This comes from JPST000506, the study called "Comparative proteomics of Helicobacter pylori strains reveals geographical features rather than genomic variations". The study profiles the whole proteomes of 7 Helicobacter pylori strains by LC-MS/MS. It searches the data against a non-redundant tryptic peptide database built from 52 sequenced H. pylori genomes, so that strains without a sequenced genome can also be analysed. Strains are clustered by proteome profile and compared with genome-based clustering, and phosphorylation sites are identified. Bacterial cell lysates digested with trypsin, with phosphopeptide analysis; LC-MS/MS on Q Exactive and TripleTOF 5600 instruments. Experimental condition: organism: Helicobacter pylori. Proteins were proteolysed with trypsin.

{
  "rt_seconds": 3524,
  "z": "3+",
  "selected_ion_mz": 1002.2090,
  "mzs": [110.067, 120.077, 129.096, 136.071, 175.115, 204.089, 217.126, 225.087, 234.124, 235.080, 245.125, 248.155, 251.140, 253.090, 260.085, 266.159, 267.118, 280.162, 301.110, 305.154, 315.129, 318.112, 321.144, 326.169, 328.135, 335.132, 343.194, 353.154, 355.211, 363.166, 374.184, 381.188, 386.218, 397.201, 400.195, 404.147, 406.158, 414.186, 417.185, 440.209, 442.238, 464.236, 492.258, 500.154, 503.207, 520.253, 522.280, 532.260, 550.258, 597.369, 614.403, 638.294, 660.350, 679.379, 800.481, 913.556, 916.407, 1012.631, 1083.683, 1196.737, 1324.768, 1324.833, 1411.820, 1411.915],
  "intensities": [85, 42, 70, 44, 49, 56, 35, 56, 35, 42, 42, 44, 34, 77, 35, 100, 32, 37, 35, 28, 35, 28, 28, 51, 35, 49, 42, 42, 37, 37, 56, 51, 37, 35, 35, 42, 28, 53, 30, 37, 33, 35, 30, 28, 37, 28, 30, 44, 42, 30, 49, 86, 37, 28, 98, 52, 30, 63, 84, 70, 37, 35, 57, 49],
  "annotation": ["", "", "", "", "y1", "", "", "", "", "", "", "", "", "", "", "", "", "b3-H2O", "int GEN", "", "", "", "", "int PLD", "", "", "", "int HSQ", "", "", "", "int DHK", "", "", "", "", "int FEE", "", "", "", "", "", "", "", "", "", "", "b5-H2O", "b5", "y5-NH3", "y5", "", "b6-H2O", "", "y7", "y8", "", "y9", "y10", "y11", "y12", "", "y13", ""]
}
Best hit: SPLDHKPFEEYLHSQIAVIGENILVR (0.90)
Molecular formula: C137H214N36O40
Precursor error: +7.8 ppm
Explained intensity: 33%
Backbone bonds with an ion: 10 of 25
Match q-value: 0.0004
Species: Helicobacter pylori
Residues whose order the peaks leave open: S1-H5, K6-H13, G20-E21, N22-V25